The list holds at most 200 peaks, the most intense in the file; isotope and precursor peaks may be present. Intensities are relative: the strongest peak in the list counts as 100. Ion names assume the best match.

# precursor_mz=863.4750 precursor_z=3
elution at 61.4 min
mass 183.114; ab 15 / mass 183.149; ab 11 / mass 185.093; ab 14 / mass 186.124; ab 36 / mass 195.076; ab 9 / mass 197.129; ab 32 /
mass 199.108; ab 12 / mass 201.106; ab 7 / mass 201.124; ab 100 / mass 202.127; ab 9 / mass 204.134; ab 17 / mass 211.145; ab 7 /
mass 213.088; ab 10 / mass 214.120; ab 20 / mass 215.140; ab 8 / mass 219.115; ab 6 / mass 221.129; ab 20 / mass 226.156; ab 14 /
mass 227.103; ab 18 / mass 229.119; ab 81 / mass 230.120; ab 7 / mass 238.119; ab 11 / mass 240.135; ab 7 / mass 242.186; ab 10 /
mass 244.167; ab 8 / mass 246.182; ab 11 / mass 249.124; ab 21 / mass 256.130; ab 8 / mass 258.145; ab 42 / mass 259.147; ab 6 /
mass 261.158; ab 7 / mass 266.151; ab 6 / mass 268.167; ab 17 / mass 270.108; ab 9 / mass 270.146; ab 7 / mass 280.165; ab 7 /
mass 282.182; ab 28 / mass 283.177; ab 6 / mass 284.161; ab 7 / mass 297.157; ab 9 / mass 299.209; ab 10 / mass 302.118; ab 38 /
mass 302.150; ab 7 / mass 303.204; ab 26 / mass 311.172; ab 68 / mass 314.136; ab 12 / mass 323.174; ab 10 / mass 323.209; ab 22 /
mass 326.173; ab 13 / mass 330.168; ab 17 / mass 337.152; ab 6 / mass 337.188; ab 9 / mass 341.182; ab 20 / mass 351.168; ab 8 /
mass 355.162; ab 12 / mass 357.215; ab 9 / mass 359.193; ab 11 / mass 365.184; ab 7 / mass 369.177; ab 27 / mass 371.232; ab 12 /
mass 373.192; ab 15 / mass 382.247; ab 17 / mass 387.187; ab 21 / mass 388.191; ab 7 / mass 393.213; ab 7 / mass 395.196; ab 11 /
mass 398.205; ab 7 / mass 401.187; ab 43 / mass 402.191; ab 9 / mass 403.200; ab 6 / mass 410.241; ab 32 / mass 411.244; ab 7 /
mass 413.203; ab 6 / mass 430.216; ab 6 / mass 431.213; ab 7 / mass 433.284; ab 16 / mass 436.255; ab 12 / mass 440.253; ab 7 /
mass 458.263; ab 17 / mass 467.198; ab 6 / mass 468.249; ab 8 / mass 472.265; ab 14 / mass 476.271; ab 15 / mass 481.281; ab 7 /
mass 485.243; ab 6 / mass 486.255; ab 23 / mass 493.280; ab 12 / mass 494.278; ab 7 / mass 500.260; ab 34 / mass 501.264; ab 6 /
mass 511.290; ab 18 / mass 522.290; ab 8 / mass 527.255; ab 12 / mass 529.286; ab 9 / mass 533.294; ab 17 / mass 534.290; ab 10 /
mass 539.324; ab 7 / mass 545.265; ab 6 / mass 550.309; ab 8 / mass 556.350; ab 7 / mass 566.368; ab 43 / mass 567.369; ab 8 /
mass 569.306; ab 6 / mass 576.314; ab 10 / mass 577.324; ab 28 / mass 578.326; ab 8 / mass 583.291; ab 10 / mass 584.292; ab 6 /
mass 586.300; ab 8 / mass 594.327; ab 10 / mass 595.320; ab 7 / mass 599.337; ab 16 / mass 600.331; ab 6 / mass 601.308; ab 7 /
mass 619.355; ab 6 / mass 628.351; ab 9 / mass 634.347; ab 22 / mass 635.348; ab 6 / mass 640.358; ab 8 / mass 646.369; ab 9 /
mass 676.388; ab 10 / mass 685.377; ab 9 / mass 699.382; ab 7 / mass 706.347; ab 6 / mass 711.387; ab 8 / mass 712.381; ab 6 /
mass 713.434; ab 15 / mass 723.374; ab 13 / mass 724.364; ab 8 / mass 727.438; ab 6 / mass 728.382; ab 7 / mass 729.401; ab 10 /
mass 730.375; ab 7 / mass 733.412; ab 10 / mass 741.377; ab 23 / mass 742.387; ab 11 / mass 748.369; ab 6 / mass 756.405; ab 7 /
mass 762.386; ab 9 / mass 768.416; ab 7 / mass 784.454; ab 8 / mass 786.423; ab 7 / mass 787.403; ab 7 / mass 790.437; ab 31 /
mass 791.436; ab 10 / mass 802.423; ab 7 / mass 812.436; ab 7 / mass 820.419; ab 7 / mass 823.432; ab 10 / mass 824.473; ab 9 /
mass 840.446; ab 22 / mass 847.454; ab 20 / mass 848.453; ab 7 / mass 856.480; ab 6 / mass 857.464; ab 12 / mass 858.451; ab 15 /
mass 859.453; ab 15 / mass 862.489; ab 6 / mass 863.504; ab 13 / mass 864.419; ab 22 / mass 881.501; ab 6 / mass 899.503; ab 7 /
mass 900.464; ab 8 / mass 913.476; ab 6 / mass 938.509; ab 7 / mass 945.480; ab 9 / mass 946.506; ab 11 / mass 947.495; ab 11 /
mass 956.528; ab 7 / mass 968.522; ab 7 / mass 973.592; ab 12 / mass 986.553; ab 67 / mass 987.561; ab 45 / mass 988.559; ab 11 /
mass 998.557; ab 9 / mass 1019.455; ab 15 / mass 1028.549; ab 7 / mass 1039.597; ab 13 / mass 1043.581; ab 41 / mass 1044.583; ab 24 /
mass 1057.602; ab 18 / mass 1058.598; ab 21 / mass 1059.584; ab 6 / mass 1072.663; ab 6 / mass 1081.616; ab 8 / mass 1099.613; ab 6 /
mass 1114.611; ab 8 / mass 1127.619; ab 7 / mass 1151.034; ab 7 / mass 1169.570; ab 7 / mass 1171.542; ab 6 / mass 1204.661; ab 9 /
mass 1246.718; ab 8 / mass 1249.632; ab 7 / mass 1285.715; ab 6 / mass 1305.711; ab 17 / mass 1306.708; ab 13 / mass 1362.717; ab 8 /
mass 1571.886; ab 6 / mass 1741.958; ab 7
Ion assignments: none made
Matches: no peptide assigned
Precursor neutral mass: 2587.403 Da

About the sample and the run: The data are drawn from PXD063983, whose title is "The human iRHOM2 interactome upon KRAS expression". Organism(s): Homo sapiens. Conditions of this sample: material: cells (anti-HA immunoprecipitate); genotype: HA-iRhom2 wild type; treatment: KRAS G12V expression; medium: DMEM high glucose with 10% FBS; extract: anti-HA pull-down, on-bead tryptic digest. The digesting enzyme was trypsin. MS/MS on Q Exactive, fragmentation by HCD.